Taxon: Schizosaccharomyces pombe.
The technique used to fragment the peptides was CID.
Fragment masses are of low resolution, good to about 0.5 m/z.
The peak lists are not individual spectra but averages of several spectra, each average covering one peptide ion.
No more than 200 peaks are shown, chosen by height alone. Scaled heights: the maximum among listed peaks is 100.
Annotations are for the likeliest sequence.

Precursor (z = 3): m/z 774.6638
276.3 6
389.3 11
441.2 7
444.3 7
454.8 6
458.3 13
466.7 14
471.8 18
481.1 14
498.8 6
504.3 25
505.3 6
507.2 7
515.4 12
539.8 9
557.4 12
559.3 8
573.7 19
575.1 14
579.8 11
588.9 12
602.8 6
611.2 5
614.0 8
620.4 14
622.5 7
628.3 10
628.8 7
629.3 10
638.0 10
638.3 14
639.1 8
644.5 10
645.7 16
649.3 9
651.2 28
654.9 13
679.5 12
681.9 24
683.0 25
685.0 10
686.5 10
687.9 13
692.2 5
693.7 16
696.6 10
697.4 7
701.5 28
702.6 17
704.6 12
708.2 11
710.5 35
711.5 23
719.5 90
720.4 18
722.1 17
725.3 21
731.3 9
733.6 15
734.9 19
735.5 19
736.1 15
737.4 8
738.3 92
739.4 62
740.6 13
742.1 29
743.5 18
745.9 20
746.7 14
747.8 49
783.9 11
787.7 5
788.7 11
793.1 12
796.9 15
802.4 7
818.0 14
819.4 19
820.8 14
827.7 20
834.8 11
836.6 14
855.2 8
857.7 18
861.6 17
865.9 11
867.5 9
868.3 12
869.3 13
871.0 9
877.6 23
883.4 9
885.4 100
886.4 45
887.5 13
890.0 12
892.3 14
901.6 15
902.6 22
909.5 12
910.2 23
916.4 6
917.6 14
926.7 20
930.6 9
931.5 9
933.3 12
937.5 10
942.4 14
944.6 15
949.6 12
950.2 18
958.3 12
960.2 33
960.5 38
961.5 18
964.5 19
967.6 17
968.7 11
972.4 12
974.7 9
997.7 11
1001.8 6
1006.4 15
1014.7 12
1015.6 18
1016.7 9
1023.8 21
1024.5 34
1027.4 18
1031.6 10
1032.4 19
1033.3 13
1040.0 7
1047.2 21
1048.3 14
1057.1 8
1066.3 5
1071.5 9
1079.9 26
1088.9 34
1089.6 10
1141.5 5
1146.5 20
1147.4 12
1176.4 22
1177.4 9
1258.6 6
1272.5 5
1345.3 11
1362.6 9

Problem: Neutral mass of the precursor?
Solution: 2320.970 Da, calculated as (m/z − 1.00728) × 3.

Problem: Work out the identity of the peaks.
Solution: 885.4 y7, 738.3 y6, 719.5 b12^2, 886.4 y7 M+1, 960.5 b8, 710.5 b12-H2O^2, 1088.9 b18^2, 651.2 y5, 504.3 y4, 681.9 y11^2, 877.6 y14^2, 1176.4 b10, 1146.5 y9, 573.7 y9^2, 1032.4 y8, 961.5 b8 M+1, 967.6 b16^2, 645.7 b11^2, 638.3 y10^2, 1033.3 y8 M+1, 1147.4 y9 M+1, 588.9 b10^2, 389.3 y3, 1177.4 b10 M+1, 1362.6 y11, 505.3 y4 M+1, 1272.5 b11-H2O

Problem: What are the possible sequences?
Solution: TSGHWNNYSENM[Oxidation]FSFDIEK
ID confidence: 99%

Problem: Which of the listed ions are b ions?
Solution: b8, b10, b11, b12, b16 and b18.